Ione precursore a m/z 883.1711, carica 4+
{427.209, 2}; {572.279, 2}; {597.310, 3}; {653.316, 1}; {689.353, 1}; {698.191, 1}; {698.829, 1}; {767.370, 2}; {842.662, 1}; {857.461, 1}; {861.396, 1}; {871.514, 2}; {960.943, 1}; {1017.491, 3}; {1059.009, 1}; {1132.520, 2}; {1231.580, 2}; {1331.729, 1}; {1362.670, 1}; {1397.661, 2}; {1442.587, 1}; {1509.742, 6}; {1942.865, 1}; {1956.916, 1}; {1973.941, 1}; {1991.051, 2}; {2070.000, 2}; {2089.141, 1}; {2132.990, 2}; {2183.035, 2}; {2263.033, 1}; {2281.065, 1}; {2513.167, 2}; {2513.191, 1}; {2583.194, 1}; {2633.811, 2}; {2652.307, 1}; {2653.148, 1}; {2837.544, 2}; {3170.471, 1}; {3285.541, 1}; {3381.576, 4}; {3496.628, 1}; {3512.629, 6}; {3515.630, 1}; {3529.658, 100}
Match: FPNNVEPVTNHFITQW[+31.9898]LNDVDC[+57.0215]FLGLHDR
Match confidence: outside chance, 35%
Alternative assignments: nothing close
Observed mass: 3528.655 Da
Ions assigned:
y3 427.209
b5 572.279
y5 597.310
b12 2+ 698.829
y7 857.461
y8 1017.491
y9 1132.520
y10 1231.580
b13 1509.742
b16 1956.916
b17 2070.000
y18-H2O 2263.033
y18 2281.065
b21 2513.167
y27 3285.541
prec 3529.658

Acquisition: Organism: Mus musculus. Proteins were subjected to digestion with trypsin. Recorded on timsTOF Pro. Fragment m/z values are singly charged equivalents where a charge could be assigned, and as recorded otherwise.